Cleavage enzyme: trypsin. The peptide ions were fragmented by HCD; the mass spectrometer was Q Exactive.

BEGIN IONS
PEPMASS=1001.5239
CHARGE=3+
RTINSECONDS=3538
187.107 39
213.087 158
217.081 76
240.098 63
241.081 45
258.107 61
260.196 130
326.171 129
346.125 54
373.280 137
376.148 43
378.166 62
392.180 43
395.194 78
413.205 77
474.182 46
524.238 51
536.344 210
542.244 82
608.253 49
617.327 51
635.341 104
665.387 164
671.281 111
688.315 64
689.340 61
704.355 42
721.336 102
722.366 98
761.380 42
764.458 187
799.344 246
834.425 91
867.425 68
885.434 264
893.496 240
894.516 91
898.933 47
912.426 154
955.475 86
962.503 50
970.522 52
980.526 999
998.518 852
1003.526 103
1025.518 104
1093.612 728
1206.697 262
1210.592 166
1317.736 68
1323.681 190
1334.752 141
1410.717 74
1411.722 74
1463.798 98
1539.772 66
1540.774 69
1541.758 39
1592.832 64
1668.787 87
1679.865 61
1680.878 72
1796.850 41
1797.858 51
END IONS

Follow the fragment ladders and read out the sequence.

A neutral mass of 3001.550 Da follows from the precursor at m/z 1001.5239 with charge 3+.

The y series goes from the C-terminus, and its starting value is water plus a proton (19.018):
y2 260.196: +241.178 = a mass that would fit K + L/I
y3 373.280: +113.084 = L/I
y4 536.344: +163.064 = Y
y5 665.387: +129.043 = E
y6 764.458: +99.071 = V
y7 893.496: +129.038 = E
y8 980.526: +87.030 = S
y9 1093.612: +113.086 = L/I
y10 1206.697: +113.085 = L/I
y11 1334.752: +128.055 = Q
y12 1463.798: +129.046 = E
y13 1592.832: +129.034 = tentatively E
y14 1679.865: +87.033 = S
How far from the last y ion to MH+? 1322.69 = a gap (residues unknown)

b-ion ladder, read starting at the N-terminus, from a single proton (1.007):
b? 635.341: +634.334 = a gap (residues unknown)
b? 722.366: +87.025 = S
b? 885.434: +163.068 = Y
b? 998.518: +113.084 = L/I
b? 1210.592: +212.074 = a mass that would fit D + P
b? 1323.681: +113.089 = L/I
b? 1410.717: +87.036 = S
b? 1539.772: +129.055 = tentatively E

Result: [634.334]SYL[212.074]LS[129.055]EQLLSEVEYL[241.178], incomplete where a mass is shown. Mass does not tell L from I, so L stands for either.

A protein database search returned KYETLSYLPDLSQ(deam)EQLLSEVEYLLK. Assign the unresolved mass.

634.334 Da is KYETL, whose residues add up to 634.333.
212.074 Da is PD, whose residues add up to 212.080.
129.055 Da is Q(deam), whose residues add up to 129.043.
241.178 Da is LK, whose residues add up to 241.179.
Peptide mass: 3001.542 Da (calculated).

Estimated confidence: secure
Ions assigned: int PD (213.087); int SQ(deam) (217.081); int EQ-H2O (240.098); int EQ (258.107); y2 (260.196); int LPD (326.171); int SQ(deam)E (346.125); y3 (373.280); int VEY (392.180); int PDLS (413.205); int SQ(deam)EQ (474.182); y4 (536.344); int PDLSQ(deam) (542.244); b5-H2O (617.327); b5 (635.341); y5 (665.387); b6-H2O (704.355); b6 (722.366); b13-H2O²⁺ (761.380); y6 (764.458); b7-H2O (867.425); b7 (885.434); y7 (893.496); b15²⁺ (898.933); b16²⁺ (955.475); a8 (970.522); y8 (980.526); b8 (998.518); y9 (1093.612); y10 (1206.697); b10 (1210.592); y11-NH3 (1317.736); b11 (1323.681); y11 (1334.752); b12 (1410.717); b12 13C (1411.722); y12 (1463.798); b13 (1539.772); b13 13C (1540.774); y13 (1592.832); b14 (1668.787); y14 (1679.865); y14 13C (1680.878); b15 (1796.850); b15 13C (1797.858)